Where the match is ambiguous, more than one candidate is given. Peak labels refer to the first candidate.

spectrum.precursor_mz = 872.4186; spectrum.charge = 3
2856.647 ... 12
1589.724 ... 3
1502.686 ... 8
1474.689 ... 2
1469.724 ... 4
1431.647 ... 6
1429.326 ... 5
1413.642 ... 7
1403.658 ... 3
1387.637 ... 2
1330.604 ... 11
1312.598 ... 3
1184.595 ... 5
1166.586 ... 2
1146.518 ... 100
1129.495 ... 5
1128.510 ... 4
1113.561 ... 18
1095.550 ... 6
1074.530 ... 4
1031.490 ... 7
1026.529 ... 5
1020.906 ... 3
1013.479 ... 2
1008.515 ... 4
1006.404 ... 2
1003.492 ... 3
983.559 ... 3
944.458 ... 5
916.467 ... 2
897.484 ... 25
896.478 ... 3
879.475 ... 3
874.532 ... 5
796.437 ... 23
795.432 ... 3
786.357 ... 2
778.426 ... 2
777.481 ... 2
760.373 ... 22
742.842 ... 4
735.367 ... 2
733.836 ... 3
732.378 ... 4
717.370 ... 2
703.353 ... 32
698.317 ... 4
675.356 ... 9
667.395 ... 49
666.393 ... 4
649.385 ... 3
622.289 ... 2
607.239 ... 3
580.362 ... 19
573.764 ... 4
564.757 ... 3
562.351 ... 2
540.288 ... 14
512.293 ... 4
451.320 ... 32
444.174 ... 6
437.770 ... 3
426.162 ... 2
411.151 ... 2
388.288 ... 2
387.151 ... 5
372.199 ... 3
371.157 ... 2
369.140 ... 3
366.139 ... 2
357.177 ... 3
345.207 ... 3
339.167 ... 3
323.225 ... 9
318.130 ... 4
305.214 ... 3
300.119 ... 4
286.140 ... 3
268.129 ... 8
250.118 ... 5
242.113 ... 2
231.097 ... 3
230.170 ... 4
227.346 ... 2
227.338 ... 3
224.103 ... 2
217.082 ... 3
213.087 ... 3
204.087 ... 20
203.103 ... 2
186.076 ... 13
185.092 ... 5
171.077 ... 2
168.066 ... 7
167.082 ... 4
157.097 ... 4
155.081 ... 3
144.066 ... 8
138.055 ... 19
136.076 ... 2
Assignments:
immonium Y: 136.076
int. GP: 155.081
int. PS-CO: 157.097
int. PS-H2O: 167.082
int. PS: 185.092
int. ET-CO: 203.103
int. DP: 213.087
int. SE: 217.082
int. GPS-H2O: 224.103
int. ET: 231.097
int. GPS: 242.113
int. PST-H2O: 268.129
int. PST: 286.140
int. SDP: 300.119
whole tag: 305.214
int. SET: 318.130
int. PSTA: 357.177
b4: 372.199
int. PSSD: 387.151
y1: 451.320
a6: 512.293
b6: 540.288
y2-H2O: 562.351
b12-H2O^2+: 564.757
b12^2+: 573.764
y2: 580.362
b13^2+: 622.289
y3-H2O: 649.385
y3: 667.395
a7: 675.356
b7: 703.353
a8: 732.378
y11^2+: 735.367
b16-H2O^2+: 742.842
b8: 760.373
y4-H2O: 778.426
b17-H2O^2+: 786.357
y4: 796.437
y5-H2O: 879.475
y5: 897.484
a10: 916.467
b10: 944.458
a11: 1003.492
y6-H2O: 1008.515
b11-H2O: 1013.479
y6: 1026.529
b11: 1031.490
y7-H2O: 1095.550
y7: 1113.561
b12-H2O: 1128.510
b12-NH3: 1129.495
b12: 1146.518
y8-H2O: 1166.586
y8: 1184.595
b14-H2O: 1312.598
b14: 1330.604
a15: 1403.658
b15-H2O: 1413.642
b15: 1431.647
y11: 1469.724
a16: 1474.689
b16: 1502.686
b17: 1589.724
Peptide call: RTGGPAYGPSSDPSTASETESEK(tmtpro)
Reliability: 99%
PTMs: a TMTpro tag on K23 | Calculated mass: 2614.2319 Da | Mass error: +0.8 ppm | Intensity explained: 75% | Bonds covered: 17 of 22 | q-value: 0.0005 | Order not fixed by the main ion series: R1-G4, P5-A6, P9-S10

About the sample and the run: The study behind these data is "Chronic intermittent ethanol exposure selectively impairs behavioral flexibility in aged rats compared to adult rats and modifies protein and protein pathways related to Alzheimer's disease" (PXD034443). The specimen is from Rattus norvegicus. Proteins were cut into peptides with trypsin. Tandem mass spectra were obtained on Q Exactive HF.